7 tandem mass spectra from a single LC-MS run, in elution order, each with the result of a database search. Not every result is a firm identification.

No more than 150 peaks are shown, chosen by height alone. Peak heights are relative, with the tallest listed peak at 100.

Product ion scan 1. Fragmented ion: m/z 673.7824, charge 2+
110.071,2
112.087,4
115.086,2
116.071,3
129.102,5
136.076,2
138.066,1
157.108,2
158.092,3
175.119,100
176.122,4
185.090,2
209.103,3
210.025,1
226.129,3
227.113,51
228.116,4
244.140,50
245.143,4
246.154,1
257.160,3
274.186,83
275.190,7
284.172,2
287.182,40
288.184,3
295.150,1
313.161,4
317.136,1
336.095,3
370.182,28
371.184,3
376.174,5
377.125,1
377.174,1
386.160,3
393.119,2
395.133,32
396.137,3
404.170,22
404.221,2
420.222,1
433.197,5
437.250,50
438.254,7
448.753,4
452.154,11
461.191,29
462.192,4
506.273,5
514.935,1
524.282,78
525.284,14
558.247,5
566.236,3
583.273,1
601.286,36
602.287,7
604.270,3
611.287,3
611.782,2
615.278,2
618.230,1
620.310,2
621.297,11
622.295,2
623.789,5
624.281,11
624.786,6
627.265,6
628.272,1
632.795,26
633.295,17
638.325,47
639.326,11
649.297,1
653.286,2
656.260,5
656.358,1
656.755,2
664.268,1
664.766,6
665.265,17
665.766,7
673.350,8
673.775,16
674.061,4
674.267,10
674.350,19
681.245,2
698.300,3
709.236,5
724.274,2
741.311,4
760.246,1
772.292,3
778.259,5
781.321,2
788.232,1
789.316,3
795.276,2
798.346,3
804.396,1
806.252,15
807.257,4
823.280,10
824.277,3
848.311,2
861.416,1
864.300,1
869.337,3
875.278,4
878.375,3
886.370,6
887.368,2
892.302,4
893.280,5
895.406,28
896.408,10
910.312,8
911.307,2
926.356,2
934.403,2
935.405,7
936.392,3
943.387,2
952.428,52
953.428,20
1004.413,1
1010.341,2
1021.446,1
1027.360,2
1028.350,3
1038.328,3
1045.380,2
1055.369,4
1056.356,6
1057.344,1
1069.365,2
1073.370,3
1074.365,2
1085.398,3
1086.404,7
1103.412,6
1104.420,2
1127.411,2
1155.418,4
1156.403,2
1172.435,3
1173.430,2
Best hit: SRC(cam)GPC(triox)NSYVR
Conf.: probable
Modifications: carbamidomethylation on C3 and trioxidation on C6
Calculated mass: 1345.5503 Da
Order not shown by the fragments: S1-R2
Labelled peaks: y1+ = 175.119, y2+ = 274.186, y3+ = 437.250, y4+ = 524.282, y5+ = 638.325, y6+ = 789.316, y7+ = 886.370, y8+ = 943.387, y9+ = 1103.412, b2+ = 244.140, b3+ = 404.170, b4+ = 461.191, b5+ = 558.247, b6+ = 709.236, b7+ = 823.280, b8+ = 910.312, b9+ = 1073.370, b10+ = 1172.435, y1-H2O+ = 157.108, y1-NH3+ = 158.092, y2-NH3+ = 257.160, y3-NH3+ = 420.222, y4-H2O+ = 506.273, y5-H2O+ = 620.310, y5-NH3+ = 621.297, y6-NH3+ = 772.292, y7-NH3+ = 869.337, y8-NH3+ = 926.356, y9-NH3+ = 1086.404, b2-H2O+ = 226.129, b2-NH3+ = 227.113, b3-H2O+ = 386.160, b7-NH3+ = 806.252, b8-H2O+ = 892.302, b8-NH3+ = 893.280, b9-H2O+ = 1055.369, b9-NH3+ = 1056.356, b10-NH3+ = 1155.418, a3+ = 376.174, a4+ = 433.197, a6+ = 681.245, a9+ = 1045.380, p-NH3++ = 665.265, internal-RC(cam) = 317.136, Imm-R-NH3 = 112.087, Imm-Y = 136.076, y1+ M+1 = 176.122, b2-NH3+ M+1 = 228.116, b2+ M+1 = 245.143, y2+ M+1 = 275.190, a3+ M+1 = 377.174, y3+ M+1 = 438.254, b4+ M+1 = 462.192, y4+ M+1 = 525.284, y5-NH3+ M+1 = 622.295, y5+ M+1 = 639.326, p-NH3++ M+1 = 665.766, b7-NH3+ M+1 = 807.257, b7+ M+1 = 824.277, y7+ M+1 = 887.368, b8+ M+1 = 911.307, b9+ M+1 = 1074.365, y9+ M+1 = 1104.420, b10+ M+1 = 1173.430

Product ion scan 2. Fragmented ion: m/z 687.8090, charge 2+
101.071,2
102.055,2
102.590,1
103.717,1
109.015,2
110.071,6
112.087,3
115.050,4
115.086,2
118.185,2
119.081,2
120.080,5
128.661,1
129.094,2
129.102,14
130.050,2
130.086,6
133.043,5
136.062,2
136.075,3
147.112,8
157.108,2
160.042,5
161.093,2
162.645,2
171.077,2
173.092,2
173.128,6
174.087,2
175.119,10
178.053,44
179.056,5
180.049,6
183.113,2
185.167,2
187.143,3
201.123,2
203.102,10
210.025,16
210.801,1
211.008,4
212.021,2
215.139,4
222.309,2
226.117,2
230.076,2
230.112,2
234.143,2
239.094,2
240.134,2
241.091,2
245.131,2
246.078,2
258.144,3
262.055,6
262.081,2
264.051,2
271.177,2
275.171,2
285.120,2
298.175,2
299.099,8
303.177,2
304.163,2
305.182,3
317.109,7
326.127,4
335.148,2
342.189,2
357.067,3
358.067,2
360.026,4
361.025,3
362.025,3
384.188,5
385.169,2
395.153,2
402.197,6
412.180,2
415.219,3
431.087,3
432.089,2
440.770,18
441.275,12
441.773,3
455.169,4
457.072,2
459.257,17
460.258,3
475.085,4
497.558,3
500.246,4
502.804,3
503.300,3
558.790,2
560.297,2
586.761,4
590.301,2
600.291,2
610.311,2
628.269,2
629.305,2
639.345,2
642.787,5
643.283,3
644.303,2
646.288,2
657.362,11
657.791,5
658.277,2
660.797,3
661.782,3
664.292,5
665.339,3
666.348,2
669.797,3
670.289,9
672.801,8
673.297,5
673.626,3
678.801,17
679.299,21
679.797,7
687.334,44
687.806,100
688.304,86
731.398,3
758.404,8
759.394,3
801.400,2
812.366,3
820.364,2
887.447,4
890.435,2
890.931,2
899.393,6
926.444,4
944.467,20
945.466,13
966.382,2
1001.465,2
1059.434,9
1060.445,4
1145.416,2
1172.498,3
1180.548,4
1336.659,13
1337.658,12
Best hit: TTIC(cam)SSDKFC(cam)R
Conf.: probable
Modifications: carbamidomethylation on C4 and carbamidomethylation on C10
Calculated mass: 1373.6068 Da
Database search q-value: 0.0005
Order not shown by the fragments: S6-D7, K8-F9
Labelled peaks: y1+ = 175.119, y2+ = 335.148, y4+ = 610.311, y6+ = 812.366, y7+ = 899.393, y8+ = 1059.434, y9++ = 586.761, b2+ = 203.102, y1-H2O+ = 157.108, b3-H2O+ = 298.175, p-H2O++ = 678.801, p-NH3++ = 679.299, p++ = 687.806, Imm-R-NH3 = 112.087, Imm-F = 120.080, Imm-C(cam) = 133.043, p-NH3++ M+1 = 679.797, p++ M+1 = 688.304, y8+ M+1 = 1060.445

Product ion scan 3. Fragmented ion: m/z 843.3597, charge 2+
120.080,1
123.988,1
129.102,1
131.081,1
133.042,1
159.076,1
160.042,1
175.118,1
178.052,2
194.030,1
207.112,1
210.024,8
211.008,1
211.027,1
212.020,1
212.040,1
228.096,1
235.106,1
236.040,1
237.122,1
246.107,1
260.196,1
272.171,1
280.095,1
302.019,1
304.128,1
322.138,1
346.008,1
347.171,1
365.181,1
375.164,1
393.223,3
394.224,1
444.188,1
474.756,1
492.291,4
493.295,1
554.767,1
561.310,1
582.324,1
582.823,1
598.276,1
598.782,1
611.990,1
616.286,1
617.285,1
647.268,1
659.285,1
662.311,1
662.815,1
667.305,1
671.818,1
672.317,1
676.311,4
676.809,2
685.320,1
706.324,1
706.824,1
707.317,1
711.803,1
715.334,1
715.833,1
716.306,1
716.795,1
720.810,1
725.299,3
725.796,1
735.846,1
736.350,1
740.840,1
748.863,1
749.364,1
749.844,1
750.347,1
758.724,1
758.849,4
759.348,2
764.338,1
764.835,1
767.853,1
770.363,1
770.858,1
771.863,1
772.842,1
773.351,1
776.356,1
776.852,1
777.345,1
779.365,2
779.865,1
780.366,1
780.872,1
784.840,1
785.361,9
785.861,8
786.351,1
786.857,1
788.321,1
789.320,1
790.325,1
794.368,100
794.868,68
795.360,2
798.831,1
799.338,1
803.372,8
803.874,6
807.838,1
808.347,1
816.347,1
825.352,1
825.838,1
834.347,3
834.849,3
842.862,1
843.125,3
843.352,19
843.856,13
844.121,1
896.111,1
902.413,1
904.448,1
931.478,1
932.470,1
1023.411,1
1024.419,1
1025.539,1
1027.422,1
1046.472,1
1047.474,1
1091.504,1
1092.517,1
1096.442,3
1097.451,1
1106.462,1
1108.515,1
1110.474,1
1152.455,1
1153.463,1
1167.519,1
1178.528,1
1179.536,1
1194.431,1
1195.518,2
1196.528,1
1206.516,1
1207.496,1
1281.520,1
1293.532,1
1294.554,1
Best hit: ASS(ph)FSC(cam)GSSRSVRFA
Conf.: unlikely
Other possibilities: ASSFSC(cam)GSSRS(ph)VRFA (unlikely); ASSFSC(cam)GSS(ph)RSVRFA (unlikely); ASSFSC(cam)GS(ph)SRSVRFA (unlikely)
Labelled peaks (top candidate): y2+ = 237.122, y3+ = 393.223, y4+ = 492.291, y13++ = 764.338, y14++ = 807.838, b2+ = 159.076, b11+ = 1194.431, b13++ = 725.299, b14++ = 798.831, y5-H2O+ = 561.310, y9-H2O++ = 474.756, y10-H2O+ = 1108.515, y10-H2O++ = 554.767, y11-H2O++ = 598.276, y12-H2O++ = 671.818, y13-H3PO4++ = 715.334, y14-H3PO4++ = 758.849, b3-H3PO4+ = 228.096, b4-H3PO4+ = 375.164, b11-H3PO4+ = 1096.442, b12-H3PO4+ = 1195.518, b13-H3PO4++ = 676.311, b13-H2O++ = 716.306, b13-NH3++ = 716.795, b14-H3PO4++ = 749.844, a2+ = 131.081, p-H3PO4++ = 794.368, p-H2O++ = 834.347, internal-FS-CO = 207.112, internal-FS = 235.106, Imm-F = 120.080, Imm-C(cam) = 133.042, y3+ M+1 = 394.224, y4+ M+1 = 493.295, y11-H2O++ M+1 = 598.782, y12-H2O++ M+1 = 672.317, b13-H3PO4++ M+1 = 676.809, y13-H3PO4++ M+1 = 715.833, b13++ M+1 = 725.796, b14-H3PO4++ M+1 = 750.347, y14-H3PO4++ M+1 = 759.348, y13++ M+1 = 764.835, p-H3PO4++ M+1 = 794.868, b14++ M+1 = 799.338, y14++ M+1 = 808.347, p-H2O++ M+1 = 834.849, b11-H3PO4+ M+1 = 1097.451, b12-H3PO4+ M+1 = 1196.528

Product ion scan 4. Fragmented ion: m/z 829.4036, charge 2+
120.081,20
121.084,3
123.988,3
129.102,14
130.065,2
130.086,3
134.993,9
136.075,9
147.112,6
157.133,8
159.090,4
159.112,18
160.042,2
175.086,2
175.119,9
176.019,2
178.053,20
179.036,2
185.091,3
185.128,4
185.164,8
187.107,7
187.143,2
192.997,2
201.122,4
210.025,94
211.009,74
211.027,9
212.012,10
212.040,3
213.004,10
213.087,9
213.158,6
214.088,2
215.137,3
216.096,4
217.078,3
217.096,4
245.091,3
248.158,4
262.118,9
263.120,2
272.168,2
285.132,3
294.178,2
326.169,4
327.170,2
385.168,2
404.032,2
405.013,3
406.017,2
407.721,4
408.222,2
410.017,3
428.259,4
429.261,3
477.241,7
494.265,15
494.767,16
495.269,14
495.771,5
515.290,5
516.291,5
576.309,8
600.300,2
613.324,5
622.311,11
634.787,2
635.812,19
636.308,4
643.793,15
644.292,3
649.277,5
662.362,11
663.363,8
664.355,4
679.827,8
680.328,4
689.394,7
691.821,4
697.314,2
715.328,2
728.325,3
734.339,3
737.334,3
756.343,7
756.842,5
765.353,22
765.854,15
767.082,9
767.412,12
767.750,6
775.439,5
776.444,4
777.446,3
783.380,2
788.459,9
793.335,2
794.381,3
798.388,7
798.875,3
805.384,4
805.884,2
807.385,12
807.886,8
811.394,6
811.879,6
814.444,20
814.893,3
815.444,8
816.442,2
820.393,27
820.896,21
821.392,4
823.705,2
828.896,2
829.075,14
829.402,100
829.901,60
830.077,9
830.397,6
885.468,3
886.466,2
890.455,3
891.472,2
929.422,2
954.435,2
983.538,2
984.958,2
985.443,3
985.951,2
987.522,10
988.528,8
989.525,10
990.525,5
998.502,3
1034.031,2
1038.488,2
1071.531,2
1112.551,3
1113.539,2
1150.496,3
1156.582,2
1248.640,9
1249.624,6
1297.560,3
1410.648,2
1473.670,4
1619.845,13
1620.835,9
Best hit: not identified

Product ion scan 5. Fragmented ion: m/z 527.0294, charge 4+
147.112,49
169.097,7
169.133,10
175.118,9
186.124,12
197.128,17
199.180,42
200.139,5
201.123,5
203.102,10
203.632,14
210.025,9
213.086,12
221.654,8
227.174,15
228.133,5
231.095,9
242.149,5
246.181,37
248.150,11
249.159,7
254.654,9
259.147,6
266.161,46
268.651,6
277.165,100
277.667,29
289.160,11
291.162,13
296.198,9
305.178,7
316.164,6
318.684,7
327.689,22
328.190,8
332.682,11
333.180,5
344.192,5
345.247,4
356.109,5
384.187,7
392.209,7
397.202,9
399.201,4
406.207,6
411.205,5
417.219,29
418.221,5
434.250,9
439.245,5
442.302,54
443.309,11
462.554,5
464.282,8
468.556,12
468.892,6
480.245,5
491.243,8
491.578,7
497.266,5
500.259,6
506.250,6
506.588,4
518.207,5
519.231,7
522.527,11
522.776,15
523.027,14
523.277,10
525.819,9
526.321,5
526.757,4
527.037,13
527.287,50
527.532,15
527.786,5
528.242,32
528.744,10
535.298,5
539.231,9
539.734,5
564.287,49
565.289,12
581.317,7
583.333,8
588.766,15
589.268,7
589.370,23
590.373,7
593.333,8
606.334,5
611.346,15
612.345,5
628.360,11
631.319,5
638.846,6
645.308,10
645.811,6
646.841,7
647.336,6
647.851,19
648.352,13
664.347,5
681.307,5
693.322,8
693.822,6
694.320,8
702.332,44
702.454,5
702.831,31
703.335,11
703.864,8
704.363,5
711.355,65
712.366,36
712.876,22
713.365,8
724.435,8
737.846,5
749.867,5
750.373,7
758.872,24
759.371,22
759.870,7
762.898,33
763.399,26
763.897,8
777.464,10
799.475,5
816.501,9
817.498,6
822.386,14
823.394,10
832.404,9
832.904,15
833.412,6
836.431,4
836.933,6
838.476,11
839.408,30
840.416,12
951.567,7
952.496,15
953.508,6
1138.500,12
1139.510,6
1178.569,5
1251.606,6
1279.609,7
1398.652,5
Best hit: HKPAFTEEDVLNIFPVVK, carrying a sodium ion in place of a proton (+21.982 Da) at an undetermined site
Conf.: probable
Labelled peaks: y1+ = 147.112, y2+ = 246.181, y3+ = 345.247, y4+ = 442.302, y4++ = 221.654, y5+ = 589.370, y6+ = 702.454, y7+ = 816.501, y10++ = 583.333, y11++ = 647.851, y13++ = 762.898, y14++ = 836.431, b2+ = 266.161, b4+ = 434.250, b5+ = 581.317, b5++ = 291.162, b7++ = 406.207, b9++ = 539.231, b10++ = 588.766, b11++ = 645.308, b12++ = 702.332, b12+++ = 468.556, b13++ = 758.872, b13+++ = 506.250, b14++ = 832.404, y7-NH3+ = 799.475, y11-H2O++ = 638.846, y12-NH3++ = 703.864, b2-H2O+ = 248.150, b4-NH3+ = 417.219, b5-NH3+ = 564.287, b6-H2O++ = 332.682, b7-H2O++ = 397.202, b12-H2O++ = 693.322, b13-H2O++ = 749.867, p-H2O++++ = 522.527, p-NH3++++ = 522.776, internal-PA = 169.097, internal-PV-CO = 169.133, internal-PV = 197.128, internal-LN-CO = 200.139, internal-TE-CO = 203.102, internal-TE-H2O = 213.086, internal-LN = 228.133, internal-TE = 231.095, internal-PVV = 296.198, internal-PAF = 316.164, b6-H2O++ M+1 = 333.180, b4-NH3+ M+1 = 418.221, y4+ M+1 = 443.309, b12+++ M+1 = 468.892, b13+++ M+1 = 506.588, p-NH3++++ M+1 = 523.027, p-NH3++++ M+2 = 523.277, b9++ M+1 = 539.734, b5-NH3+ M+1 = 565.289, b10++ M+1 = 589.268, y5+ M+1 = 590.373, b11++ M+1 = 645.811, y11++ M+1 = 648.352, b12-H2O++ M+1 = 693.822, b12-H2O++ M+2 = 694.320, b12++ M+1 = 702.831, b12++ M+2 = 703.335, y12-NH3++ M+1 = 704.363, b13-H2O++ M+1 = 750.373, b13++ M+1 = 759.371, b13++ M+2 = 759.870, y13++ M+1 = 763.399, y13++ M+2 = 763.897, y7+ M+1 = 817.498, b14++ M+1 = 832.904, b14++ M+2 = 833.412, y14++ M+1 = 836.933

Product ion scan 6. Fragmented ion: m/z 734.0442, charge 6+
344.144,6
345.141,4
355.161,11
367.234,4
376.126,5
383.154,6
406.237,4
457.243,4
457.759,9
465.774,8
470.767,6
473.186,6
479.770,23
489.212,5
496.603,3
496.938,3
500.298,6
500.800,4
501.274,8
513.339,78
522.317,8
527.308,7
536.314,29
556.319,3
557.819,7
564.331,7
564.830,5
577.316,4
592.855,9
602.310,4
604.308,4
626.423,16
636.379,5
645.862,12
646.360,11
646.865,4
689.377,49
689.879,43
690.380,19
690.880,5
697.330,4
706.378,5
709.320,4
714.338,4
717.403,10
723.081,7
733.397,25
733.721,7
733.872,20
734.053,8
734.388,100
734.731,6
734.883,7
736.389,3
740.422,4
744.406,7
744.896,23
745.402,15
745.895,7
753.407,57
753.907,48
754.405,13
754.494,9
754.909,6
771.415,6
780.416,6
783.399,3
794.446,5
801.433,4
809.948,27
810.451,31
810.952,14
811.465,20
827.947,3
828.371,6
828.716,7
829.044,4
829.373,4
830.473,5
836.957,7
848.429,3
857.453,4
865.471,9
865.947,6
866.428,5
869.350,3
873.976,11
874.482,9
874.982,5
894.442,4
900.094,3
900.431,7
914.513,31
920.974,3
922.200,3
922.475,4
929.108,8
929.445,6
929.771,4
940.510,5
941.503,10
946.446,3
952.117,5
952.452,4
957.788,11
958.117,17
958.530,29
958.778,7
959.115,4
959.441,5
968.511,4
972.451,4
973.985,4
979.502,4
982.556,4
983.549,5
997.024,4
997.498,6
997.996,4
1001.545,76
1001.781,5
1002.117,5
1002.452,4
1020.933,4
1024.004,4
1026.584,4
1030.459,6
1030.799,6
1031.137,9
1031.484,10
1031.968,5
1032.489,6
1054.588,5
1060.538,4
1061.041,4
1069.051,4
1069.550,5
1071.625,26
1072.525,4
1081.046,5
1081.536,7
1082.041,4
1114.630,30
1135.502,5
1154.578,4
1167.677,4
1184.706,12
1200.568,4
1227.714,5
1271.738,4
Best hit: QLLKDAAAFLLSC(cam)QIPGLVKDC(cam)M(ox)EHAVLPVDGATLAEVMR via the M+3 peak
Conf.: unlikely
Other possibilities: QLLKDAAAFLLSC(cam)QIP(ox)GLVKDC(cam)MEHAVLPVDGATLAEVMR via the M+3 peak (unlikely); QLLKDAAAFLLSC(cam)QIPGLVKDC(cam)MEHAVLPVDGATLAEVM(ox)R via the M+3 peak (unlikely); QLLKDAAAFLLSC(cam)QIPGLVKDC(cam)MEH(ox)AVLPVDGATLAEVMR via the M+3 peak (unlikely)
Labelled peaks (top candidate): y15++ = 771.415, b7+ = 740.422, b8+ = 811.465, b8++ = 406.237, b9+ = 958.530, b9++ = 479.770, b10+ = 1071.625, b10++ = 536.314, b11+ = 1184.706, b11++ = 592.855, b12+ = 1271.738, b12++ = 636.379, b14++ = 780.416, b15++ = 836.957, b20+++ = 723.081, y7-H2O+ = 801.433, b8-NH3+ = 794.446, b9-H2O+ = 940.510, b9-NH3+ = 941.503, b9-H2O++ = 470.767, b10-NH3+ = 1054.588, b10-H2O++ = 527.308, b11-NH3+ = 1167.677, b15-H2O++ = 827.947, internal-DGAT = 345.141, internal-PGLV = 367.234, internal-SC(cam)Q = 376.126, internal-LSC(cam)Q = 489.212

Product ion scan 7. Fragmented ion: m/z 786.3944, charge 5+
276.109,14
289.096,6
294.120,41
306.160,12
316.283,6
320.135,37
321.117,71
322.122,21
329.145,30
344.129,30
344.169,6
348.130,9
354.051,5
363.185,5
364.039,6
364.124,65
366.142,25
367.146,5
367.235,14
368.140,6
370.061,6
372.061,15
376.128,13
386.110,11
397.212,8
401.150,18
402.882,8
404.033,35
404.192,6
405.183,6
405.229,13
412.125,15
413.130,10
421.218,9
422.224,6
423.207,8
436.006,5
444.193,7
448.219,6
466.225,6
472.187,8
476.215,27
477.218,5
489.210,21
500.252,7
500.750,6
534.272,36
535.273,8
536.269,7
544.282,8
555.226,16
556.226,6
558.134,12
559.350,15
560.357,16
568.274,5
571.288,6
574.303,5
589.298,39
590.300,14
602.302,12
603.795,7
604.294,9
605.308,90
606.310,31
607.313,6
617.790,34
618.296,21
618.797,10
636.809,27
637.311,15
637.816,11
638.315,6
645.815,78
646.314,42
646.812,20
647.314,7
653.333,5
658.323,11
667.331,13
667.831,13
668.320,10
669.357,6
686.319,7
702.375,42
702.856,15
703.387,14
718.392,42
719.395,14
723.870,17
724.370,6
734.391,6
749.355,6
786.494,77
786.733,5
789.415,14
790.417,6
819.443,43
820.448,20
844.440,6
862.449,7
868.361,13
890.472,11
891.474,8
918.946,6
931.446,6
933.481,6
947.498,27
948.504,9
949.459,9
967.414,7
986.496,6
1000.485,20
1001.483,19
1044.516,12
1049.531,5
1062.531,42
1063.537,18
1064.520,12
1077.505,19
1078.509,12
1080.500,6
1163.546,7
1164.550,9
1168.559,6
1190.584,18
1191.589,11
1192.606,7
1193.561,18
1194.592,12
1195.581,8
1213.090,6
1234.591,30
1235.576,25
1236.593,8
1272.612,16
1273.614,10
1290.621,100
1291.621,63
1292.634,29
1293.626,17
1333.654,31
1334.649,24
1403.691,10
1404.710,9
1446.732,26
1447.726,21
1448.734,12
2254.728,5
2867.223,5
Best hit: DAAAFLLSC(cam)QIPGLVKDC(cam)TEYAVLPMDGATLAEVMR via the M+2 peak
Conf.: confident
Modifications: carbamidomethylation on C9 and carbamidomethylation on C18
Calculated mass: 3924.9134 Da
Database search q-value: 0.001
Order not shown by the fragments: D1-A4, P12-V23, M35-R36
Labelled peaks: y2+ = 306.160, y3+ = 405.229, y4+ = 534.272, y5+ = 605.308, y6+ = 718.392, y7+ = 819.443, y8+ = 890.472, y9+ = 947.498, y10+ = 1062.531, y11+ = 1193.561, y12+ = 1290.621, y12++ = 645.815, y13+ = 1403.691, b4+ = 329.145, b5+ = 476.215, b6+ = 589.298, b7+ = 702.375, b8+ = 789.415, b9+ = 949.459, b10+ = 1077.505, b11+ = 1190.584, y10-H2O+ = 1044.516, y12-H2O+ = 1272.612, y12-H2O++ = 636.809, b6-H2O+ = 571.288, b9-H2O+ = 931.446, b21-NH3++ = 1168.559, a5+ = 448.219, internal-C(cam)Q = 289.096, internal-PMD = 344.129, internal-PGLV = 367.235, internal-SC(cam)Q = 376.128, internal-PMDG = 401.150, internal-PMDGA = 472.187, internal-LSC(cam)Q = 489.210, b5+ M+1 = 477.218, y4+ M+1 = 535.273, b6+ M+1 = 590.300, y5+ M+1 = 606.310, y5+ M+2 = 607.313, y12-H2O++ M+1 = 637.311, y12-H2O++ M+2 = 637.816, y12-H2O++ M+3 = 638.315, y12++ M+1 = 646.314, y12++ M+2 = 646.812, y12++ M+3 = 647.314, y6+ M+1 = 719.395, b8+ M+1 = 790.417, y7+ M+1 = 820.448, y8+ M+1 = 891.474, y9+ M+1 = 948.504, y10+ M+1 = 1063.537, b10+ M+1 = 1078.509, b11+ M+1 = 1191.589, y12-H2O+ M+1 = 1273.614, y12+ M+1 = 1291.621, y12+ M+2 = 1292.634, y12+ M+3 = 1293.626

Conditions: The study covers Homo sapiens and Mus musculus. Proteins were proteolysed with trypsin. MS used: Q Exactive.